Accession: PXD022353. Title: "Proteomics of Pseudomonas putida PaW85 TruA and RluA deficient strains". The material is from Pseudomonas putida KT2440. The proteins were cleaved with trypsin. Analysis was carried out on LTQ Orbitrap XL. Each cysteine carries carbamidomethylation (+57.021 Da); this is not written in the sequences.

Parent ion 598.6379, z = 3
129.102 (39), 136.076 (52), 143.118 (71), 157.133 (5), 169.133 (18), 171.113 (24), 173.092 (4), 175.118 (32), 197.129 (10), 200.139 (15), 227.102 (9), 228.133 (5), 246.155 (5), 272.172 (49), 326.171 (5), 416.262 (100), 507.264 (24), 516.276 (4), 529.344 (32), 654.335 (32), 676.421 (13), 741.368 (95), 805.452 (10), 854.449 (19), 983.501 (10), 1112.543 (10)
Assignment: AVSDLPVEEISFNFAR, 0.99
Error: -4.3 ppm
Intensity explained: 51%
Cleavages seen: 9 of 15
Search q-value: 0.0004
Protein match: Type VI secretion system effector, Hcp1 family (PP_3089, Q88IB0)
Residues the ladder does not order: A1-V2, S3-V7, N13-F14
Interpreted peaks:
m/z 143.118: a2
m/z 169.133: int. PV-CO
m/z 171.113: b2
m/z 175.118: y1
m/z 197.129: int. PV
m/z 246.155: y2
m/z 326.171: int. DLP
m/z 507.264: y4
m/z 654.335: y5
m/z 741.368: y6
m/z 854.449: y7
m/z 983.501: y8
m/z 1112.543: y9